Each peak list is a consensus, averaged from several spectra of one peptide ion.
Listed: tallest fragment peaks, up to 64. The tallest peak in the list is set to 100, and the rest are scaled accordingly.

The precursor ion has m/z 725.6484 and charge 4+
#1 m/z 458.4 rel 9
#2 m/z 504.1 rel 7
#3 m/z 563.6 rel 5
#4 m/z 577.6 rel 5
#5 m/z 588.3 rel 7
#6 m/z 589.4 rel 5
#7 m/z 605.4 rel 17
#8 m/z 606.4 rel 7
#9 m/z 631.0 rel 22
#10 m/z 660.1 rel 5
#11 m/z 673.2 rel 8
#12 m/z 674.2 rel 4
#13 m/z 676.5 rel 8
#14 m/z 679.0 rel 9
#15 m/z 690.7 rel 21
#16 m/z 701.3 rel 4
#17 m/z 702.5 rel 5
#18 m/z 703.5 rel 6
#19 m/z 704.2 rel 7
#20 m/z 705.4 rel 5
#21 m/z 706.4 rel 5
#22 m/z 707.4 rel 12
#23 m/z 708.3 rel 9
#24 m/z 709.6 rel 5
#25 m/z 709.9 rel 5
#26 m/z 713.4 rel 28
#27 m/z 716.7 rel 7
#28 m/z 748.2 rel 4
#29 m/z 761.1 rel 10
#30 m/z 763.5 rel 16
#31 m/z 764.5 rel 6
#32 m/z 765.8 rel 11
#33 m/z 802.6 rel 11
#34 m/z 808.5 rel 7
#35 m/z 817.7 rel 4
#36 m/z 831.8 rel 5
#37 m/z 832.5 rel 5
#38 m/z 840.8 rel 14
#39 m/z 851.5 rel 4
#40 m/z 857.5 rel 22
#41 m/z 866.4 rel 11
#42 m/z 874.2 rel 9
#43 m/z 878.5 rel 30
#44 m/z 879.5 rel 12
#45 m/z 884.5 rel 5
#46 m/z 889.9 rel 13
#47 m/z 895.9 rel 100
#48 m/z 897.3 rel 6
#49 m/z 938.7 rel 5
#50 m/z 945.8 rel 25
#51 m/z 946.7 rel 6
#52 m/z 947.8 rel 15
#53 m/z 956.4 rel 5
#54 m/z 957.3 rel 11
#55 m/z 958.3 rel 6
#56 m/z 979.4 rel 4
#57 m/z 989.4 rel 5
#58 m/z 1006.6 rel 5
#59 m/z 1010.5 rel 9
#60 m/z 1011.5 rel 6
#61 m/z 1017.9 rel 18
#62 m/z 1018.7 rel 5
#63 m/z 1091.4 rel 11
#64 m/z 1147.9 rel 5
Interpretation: SKDFQLFGSPLGKDLLFKDSAFGLLR
How sure: 99%
Mods: none
Theoretical neutral mass: 2898.5644 Da
Explained intensity: 62%
Taxon: Rattus norvegicus
Order not shown by the fragments: S1-K2, F4-L6, G8-S9, P10-L11, G12-K13, G23-R26
Annotated peaks: 458.4 y4; 605.4 y5; 676.5 y6; 763.5 y7; 878.5 y8; 1006.6 y9; 690.7 y12++; 840.8 y15++; 945.8 y17++; 1017.9 y19++; 679.0 y19+++; 1091.4 y20++; 857.5 y23+++; 895.9 y24+++; 866.4 b7; 1010.5 b9; 703.5 b13++; 761.1 b14++; 874.2 b16++; 947.8 b17++; 713.4 b19+++; 765.8 y21+++ or b21+++; 764.5 y7 isotope; 879.5 y8 isotope

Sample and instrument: The sample was taken from Rattus norvegicus. Which fragmentation method? CID. Low-resolution MS/MS; allow 0.5 m/z on fragment masses.